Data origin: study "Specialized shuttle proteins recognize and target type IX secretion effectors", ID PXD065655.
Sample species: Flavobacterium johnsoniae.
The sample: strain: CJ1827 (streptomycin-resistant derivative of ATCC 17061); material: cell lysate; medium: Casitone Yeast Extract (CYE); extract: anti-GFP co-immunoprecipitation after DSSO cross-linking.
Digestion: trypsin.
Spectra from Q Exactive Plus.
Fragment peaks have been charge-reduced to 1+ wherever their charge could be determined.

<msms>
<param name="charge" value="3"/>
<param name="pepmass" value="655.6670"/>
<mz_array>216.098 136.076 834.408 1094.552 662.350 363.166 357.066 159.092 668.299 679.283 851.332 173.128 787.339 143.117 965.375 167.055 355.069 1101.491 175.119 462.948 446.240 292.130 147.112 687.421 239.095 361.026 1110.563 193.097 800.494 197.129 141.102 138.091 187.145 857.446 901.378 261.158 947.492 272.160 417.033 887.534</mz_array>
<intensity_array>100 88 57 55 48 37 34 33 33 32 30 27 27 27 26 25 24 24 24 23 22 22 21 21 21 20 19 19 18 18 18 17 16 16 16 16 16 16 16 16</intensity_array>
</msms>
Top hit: IKIFNAISLNGDNM[+15.9949]NER
Match confidence: 90%
Modifications: oxidation on M14; Chemical formula: C83H137N25O28S; Calculated mass: 1963.9786 Da; Precursor error: +0.3 ppm; Source protein: Conserved repeat domain protein (Fjoh_3952, A5FCV7); Residues: 3093-3109; Order not fixed by the main ion series: I1-A6, I7-S8, G11-D12, N13-E16
Marked peaks:
  679.283 y5
  851.332 y7
  787.339 y7-CH4SO
  965.375 y8
  1101.491 y10-CH4SO
  175.119 y1
  687.421 b6
  901.378 y8-CH4SO
  887.534 b8